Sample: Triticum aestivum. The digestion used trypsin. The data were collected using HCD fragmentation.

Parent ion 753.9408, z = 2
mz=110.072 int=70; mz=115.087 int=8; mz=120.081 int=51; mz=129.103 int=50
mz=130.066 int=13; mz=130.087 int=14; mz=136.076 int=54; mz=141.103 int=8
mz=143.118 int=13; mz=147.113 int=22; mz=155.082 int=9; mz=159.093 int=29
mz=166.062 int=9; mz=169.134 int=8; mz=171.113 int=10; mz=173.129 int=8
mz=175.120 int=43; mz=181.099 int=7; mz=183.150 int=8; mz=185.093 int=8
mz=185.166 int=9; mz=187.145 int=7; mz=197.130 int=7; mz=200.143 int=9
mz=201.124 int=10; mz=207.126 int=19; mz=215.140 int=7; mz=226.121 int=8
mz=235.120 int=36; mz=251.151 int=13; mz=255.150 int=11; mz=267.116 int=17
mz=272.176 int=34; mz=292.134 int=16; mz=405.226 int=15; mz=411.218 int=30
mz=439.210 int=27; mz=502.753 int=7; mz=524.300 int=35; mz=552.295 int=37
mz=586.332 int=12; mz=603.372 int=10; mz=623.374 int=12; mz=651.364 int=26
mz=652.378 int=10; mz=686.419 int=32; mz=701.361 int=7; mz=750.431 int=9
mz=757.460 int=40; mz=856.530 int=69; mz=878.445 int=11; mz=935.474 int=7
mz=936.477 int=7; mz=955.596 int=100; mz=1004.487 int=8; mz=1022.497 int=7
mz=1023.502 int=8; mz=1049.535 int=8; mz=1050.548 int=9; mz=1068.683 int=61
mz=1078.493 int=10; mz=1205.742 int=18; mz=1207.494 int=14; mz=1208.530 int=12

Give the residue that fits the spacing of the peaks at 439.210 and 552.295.
A gap of 113.085 fits leucine or isoleucine (L/I), residue mass 113.084.

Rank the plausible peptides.
FGPHLVVAPLSTLR
Reliability: 0.99
Could also be: none

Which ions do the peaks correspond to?
immonium H	110.07
immonium F	120.08
int(VA-CO)	143.12
int(GP)	155.08
int(VA)	171.11
int(LS-CO)	173.13
y1	175.12
int(TL-CO)	187.15
int(TL-H2O)	197.13
int(LS)	201.12
int(PH-CO)	207.13
int(TL)	215.14
int(PH)	235.12
int(HL)	251.15
int(GPHL)	405.23
a4	411.22
b4	439.21
a5	524.30
b5	552.30
y11++	603.37
b6	651.36
y6	686.42
b7	750.43
y7	757.46
y8	856.53
y9	955.60
y10	1068.68
y11	1205.74

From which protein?
CHD3-type chromatin-remodeling factor PICKLE (LOC123167550, A0A3B6TM49), residues 397 to 410 (not unique: other genes encoding it, 2).

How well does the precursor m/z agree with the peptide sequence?
The deviation from the calculated m/z of 753.9432 is -3.2 ppm.

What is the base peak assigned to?
That's y9 at m/z 955.596, in other words the last 9 residues (VVAPLSTLR), charge 1+.